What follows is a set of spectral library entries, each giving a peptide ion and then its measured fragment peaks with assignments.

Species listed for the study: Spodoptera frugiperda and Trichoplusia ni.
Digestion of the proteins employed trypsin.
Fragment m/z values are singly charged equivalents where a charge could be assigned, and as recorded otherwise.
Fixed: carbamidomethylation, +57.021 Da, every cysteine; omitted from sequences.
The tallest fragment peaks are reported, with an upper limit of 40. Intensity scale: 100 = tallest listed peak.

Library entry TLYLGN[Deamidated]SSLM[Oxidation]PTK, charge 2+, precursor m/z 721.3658
129.102 15 y1-18
136.076 48 Y immonium
171.113 6 internal LG
178.208 9
184.881 3
187.144 60 a2
190.908 3
199.108 6 internal PT
215.139 51 b2
216.097 6
228.715 3
231.114 5
248.159 8 y2
249.128 5
249.160 29 internal LY-28
259.107 6
277.155 6 internal LY
334.182 5
345.213 24 y3
364.109 4
378.203 22 b3
387.166 8
435.232 4
692.363 4 y6
715.399 5 y7-64
746.407 24
779.405 7 y7
821.971 4
822.465 7
830.419 5
887.443 28 y9-64
951.447 100 y9
956.546 15
957.546 16
1000.523 15
1064.532 20 y10
1065.521 15
1163.587 8
1227.598 7 y11
1228.575 6
Estimated confidence: good, 95%

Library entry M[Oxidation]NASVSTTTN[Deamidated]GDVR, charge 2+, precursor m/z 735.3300
141.683 11
147.003 11
178.776 12
193.509 12
193.874 13
198.655 14
262.086 53 b2
274.188 54 y2
294.454 14
296.026 13
333.122 28 b3
402.148 14 b4-18
416.192 14
446.236 27 y4
561.270 16 y5
951.442 100 y9
1038.251 18
1050.512 39 y10
1137.536 46 y11
1209.600 19
Estimated confidence: firm, 98%

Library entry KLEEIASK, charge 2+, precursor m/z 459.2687
127.512 2
129.103 98 y1-18
130.086 18 y1-17
147.113 26 y1
153.140 3
168.794 3
175.118 4
197.164 16
216.135 12 y2-18
218.150 6
224.176 4 b2-18
225.043 6
225.161 3 b2-17
234.145 36 y2
239.096 12
243.135 4 internal LE
259.093 12 internal EE
287.172 4 y3-18
299.065 6
305.182 31 y3
372.179 15 internal LEE
418.267 13 y4
443.211 6 internal EEIA
450.274 4
483.243 4 b4-17
485.263 5 internal LEEI
494.899 4
547.309 13 y5
596.329 5 b5-17
613.358 5 b5
645.369 3
646.230 3
658.341 13 y6-18
676.351 76 y6
684.392 4 b6
690.818 4
771.421 19 b7
789.438 94 y7
900.509 41
917.537 100 precursor
Estimated confidence: firm, 99%

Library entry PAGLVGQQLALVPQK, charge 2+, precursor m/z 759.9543
147.076 14
169.097 6 b2
173.129 6
178.239 6
226.119 53 b3
239.096 6
260.161 19
268.164 7
281.052 6
286.176 7
299.061 49
311.208 23 a4
316.188 6
339.203 31 b4
344.184 23
359.029 31
369.213 41
372.226 100 y3
387.225 28
399.259 8
415.038 15
430.091 6
438.272 18 b5
455.287 5
464.288 7
471.291 8 y4
472.311 9
482.297 41
500.308 44
595.385 28
613.399 9
710.424 7
864.492 5 b9
865.488 6 b9 isotope
935.530 6 b10
1026.521 5
1048.626 6 b11
1081.634 36 y10
1147.689 6 b12
1180.707 5 y11
Estimated confidence: firm, 99%

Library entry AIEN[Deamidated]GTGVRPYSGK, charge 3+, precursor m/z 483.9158
129.102 9 y1-18
130.087 5 y1-17
147.113 8 y1
157.134 100 a2
185.129 20 b2
204.135 11 y2
215.139 4
227.067 3
284.087 3
291.167 12 y3
367.125 4
424.146 4
551.283 14 y5
697.328 7
707.384 14 y6
715.339 5
806.451 6 y7
818.417 4
846.442 5 y8-17
863.474 38 y8
929.445 4
933.441 3
957.445 6
964.521 20 y9
975.452 5
990.463 4
1003.532 7 y10-18
1021.544 69 y10
1044.477 8
1062.484 3
1090.559 7
1101.493 10
1118.555 15 y11-18
1119.507 12
1136.570 85 y11
1137.551 6
1229.589 12 b12-17
1247.604 96 y12-18
1265.614 94 y12
1378.701 4 y13
Estimated confidence: firm, 98%